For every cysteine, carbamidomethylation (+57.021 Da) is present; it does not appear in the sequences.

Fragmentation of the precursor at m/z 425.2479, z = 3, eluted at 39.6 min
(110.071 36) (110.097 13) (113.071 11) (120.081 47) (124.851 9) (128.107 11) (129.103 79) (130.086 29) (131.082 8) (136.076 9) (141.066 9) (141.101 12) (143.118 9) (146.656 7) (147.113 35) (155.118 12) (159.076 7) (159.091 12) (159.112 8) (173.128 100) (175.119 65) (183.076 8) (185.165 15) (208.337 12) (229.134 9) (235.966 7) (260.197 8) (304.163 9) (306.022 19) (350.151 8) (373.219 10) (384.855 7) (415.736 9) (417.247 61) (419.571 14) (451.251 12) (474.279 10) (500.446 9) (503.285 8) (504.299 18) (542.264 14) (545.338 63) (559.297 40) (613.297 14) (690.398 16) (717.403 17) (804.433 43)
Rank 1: [Delta:H(2)C(2)]-KFAADAVKLER (tentative, 45%)
Ions assigned: 120.081 = imm F | 155.118 = b1 | 175.119 = y1 | 304.163 = y2 | 373.219 = b3 | 415.736 = y7(2+) | 417.247 = y3 | 419.571 = parent-NH3(3+) | 451.251 = y8(2+) | 542.264 = b5-NH3 | 545.338 = y4 | 559.297 = b5 | 613.297 = b6-NH3

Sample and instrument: The specimen is from Homo sapiens. The sample: run type: fraction series; material: kidney cortex biopsy, pooled; fraction: gel slice 16. The digestion used trypsin. Tandem mass spectra were obtained on Q Exactive HF.